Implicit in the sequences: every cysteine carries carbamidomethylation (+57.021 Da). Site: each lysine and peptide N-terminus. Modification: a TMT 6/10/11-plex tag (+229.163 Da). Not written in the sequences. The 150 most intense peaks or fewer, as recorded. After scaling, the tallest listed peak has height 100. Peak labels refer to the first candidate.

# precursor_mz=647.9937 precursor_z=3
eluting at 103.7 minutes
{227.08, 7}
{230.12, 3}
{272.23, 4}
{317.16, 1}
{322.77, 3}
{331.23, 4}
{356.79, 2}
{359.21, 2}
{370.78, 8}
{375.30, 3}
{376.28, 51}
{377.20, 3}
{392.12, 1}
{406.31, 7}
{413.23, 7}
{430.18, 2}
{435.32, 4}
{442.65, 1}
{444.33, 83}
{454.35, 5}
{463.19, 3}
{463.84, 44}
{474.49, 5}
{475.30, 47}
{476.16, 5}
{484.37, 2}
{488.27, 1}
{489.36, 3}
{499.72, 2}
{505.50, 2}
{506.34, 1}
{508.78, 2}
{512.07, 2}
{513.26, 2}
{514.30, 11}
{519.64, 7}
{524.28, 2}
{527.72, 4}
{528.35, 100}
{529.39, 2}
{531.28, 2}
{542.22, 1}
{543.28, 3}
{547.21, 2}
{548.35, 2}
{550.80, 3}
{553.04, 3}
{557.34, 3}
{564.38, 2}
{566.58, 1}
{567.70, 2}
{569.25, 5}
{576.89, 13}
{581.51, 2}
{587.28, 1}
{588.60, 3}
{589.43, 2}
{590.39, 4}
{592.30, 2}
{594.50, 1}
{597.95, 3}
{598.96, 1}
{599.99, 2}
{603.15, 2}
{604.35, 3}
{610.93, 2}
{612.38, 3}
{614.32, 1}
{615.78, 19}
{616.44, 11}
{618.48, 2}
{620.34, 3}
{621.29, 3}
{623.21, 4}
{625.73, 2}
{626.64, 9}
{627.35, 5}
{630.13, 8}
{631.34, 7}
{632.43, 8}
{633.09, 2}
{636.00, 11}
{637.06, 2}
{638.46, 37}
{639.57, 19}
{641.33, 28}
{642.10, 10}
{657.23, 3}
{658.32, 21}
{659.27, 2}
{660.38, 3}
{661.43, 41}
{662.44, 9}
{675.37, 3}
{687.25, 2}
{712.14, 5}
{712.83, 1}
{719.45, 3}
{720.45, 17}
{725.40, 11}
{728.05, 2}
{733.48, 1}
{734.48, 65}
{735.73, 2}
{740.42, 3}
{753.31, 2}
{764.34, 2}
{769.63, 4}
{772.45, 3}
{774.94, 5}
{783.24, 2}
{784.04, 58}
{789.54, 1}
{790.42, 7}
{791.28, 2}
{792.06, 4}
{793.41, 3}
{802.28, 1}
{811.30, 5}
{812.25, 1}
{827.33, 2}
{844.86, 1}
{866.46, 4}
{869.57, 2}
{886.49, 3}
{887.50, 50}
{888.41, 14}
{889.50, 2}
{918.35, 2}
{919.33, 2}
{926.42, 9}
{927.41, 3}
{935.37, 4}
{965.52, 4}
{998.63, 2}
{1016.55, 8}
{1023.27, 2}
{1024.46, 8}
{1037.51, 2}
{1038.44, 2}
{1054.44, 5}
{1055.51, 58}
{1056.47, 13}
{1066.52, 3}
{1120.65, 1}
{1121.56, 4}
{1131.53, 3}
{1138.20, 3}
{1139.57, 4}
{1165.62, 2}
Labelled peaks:
* 376.28 = y1
* 475.30 = y2
* 661.43 = y3
* 790.42 = y4
* 887.50 = y5
* 444.33 = y5(2+)
* 1016.55 = y6
* 508.78 = y6(2+)
* 1131.53 = y7
* 454.35 = b2
* 569.25 = b3
* 740.42 = b5
* 370.78 = b5(2+)
* 811.30 = b6
* 926.42 = b7
* 463.84 = b7(2+)
* 1055.51 = b8
* 528.35 = b8(2+)
* 576.89 = b9(2+)
* 641.33 = b10(2+)
* 734.48 = b11(2+)
* 784.04 = b12(2+)
* 359.21 = y1-NH3
* 772.45 = y4-H2O
* 793.41 = b6-H2O
* 632.43 = b10-H2O(2+)
* 725.40 = b11-H2O(2+)
* 377.20 = y1 M+1
* 476.16 = y2 M+1
* 662.44 = y3 M+1
* 791.28 = y4 M+1
* 812.25 = b6 M+1
* 888.41 = y5 M+1
* 927.41 = b7 M+1
* 1056.47 = b8 M+1
What it could be:
1) SHDGNADEPEWVK, 99%
Elemental formula: C79[13C]8H130N20[15N]2O28; Precursor mass error: -2.1 ppm; Intensity explained: 62%; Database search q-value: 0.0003; Protein's organism: Rattus norvegicus; Precursor neutral mass: 1940.959 Da; Termini: one end was not made by the enzyme; Order not fixed by the main ion series: S1-H2, G4-N5

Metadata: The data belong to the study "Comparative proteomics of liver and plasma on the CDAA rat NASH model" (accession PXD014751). Sample source (organism): Rattus norvegicus. Digest: trypsin. Acquired on Orbitrap Fusion Lumos with CID. Fragment masses are of low resolution, good to about 0.5 m/z.